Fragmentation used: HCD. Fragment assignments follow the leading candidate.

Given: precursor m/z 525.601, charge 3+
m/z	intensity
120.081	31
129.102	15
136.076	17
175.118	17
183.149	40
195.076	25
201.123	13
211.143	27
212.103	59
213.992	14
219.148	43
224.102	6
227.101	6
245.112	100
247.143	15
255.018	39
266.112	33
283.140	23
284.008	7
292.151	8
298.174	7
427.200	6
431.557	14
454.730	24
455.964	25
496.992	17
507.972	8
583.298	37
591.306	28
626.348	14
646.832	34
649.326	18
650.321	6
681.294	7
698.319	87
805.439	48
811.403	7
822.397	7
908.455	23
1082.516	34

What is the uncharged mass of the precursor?
With 1.00728 as the proton mass, (m/z − 1.00728) × 3 = 1573.781 Da.

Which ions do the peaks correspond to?
175.118 [y1 +R], 427.200 [y3 +HD], 583.298 [y5 +GV], 292.151 [y5²⁺], 698.319 [y6 +N[Deamidated]], 811.403 [y7 +L], 908.455 [y8 +P], 454.730 [y8²⁺], 1082.516 [y10 +SS], 646.832 [y12²⁺ +PL], 431.557 [y12³⁺], 212.103 [b2 +NP], 283.140 [b3 +A], 681.294 [y6-NH3], 195.076 [b2-NH3], 266.112 [b3-NH3], 649.326 [b7-H2O], 650.321 [b7-NH3], 183.149 [internal PL-CO], 201.123 [internal LS], 211.143 [internal PL], 298.174 [internal PLS]

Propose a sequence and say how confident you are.
NPAPLSSPLN[Deamidated]GVHDR, probability 0.99